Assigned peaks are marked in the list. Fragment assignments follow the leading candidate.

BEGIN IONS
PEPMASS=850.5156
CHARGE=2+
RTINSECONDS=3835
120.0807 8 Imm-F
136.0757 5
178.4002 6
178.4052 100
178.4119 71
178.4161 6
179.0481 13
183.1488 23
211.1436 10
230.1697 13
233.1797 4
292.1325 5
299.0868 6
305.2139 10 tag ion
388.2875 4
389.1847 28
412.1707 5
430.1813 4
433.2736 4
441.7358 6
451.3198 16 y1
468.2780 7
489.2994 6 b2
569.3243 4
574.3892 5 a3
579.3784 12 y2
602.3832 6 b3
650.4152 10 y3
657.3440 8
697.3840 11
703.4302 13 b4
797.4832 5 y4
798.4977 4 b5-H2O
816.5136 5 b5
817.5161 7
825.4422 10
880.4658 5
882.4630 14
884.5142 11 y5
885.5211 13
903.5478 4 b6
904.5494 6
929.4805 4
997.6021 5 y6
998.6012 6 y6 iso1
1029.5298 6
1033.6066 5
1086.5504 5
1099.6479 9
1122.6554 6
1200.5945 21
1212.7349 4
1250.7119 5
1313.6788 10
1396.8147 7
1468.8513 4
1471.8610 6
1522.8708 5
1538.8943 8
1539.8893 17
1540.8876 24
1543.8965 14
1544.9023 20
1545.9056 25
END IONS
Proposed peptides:
#1 (tmtpro)-PSLTISFAQK(tmtpro) (prob. 99%)
Modified residues: a TMTpro tag on the N-terminus and a TMTpro tag on K10
Theoretical neutral mass: 1699.0166 Da
Mass error: +0.1 ppm
Bonds covered: 8 of 9
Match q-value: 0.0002
Protein's organism: Homo sapiens
Precursor neutral mass: 1699.017 Da

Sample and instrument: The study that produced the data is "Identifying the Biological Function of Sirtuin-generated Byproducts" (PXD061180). Sample from Homo sapiens. Proteins were subjected to digestion with trypsin. Which instrument and fragmentation? Orbitrap Fusion Lumos and HCD.